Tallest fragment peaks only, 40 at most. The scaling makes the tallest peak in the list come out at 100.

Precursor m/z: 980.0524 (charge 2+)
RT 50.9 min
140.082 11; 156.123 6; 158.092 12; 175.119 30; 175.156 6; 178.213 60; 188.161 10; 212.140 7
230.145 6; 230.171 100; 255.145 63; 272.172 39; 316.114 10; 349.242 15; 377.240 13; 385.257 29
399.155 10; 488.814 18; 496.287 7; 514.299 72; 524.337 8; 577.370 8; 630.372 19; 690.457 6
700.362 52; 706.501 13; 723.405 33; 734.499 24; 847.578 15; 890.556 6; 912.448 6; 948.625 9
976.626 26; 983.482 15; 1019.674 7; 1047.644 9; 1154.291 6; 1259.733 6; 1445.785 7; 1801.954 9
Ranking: {"(tmt)-FK(tmt)LEAPDADELPR": 0.99}
Elemental formula: C83[13C]8H145N19[15N]2O26
Precursor error: +1.2 ppm
Intensity explained: 77%
Cleavages seen: 10 of 12
Protein's organism: Mus musculus
Measured neutral mass: 1958.090 Da
Residues the ladder does not order: P6-D7, A8-D9
Peak annotations:
whole tag 230.17
y4+ 514.30
y2-NH3+ 255.15
y6+ 700.36
y2+ 272.17
b9++ 723.41
y1+ 175.12
y3+ 385.26
b4+ 976.63
b2+ 734.50
b7++ 630.37
a1+ 349.24
y9+ 983.48
b3+ 847.58
b1+ 377.24
a2+ 706.50
y1-NH3+ 158.09
internal-PDAD 399.16
internal-ADE 316.11
a4+ 948.63
y4-H2O+ 496.29
y8+ 912.45
b7+ 1259.73

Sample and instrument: The material is from Mus musculus. Digestion protease: trypsin. Instrument: LTQ Orbitrap Elite, HCD.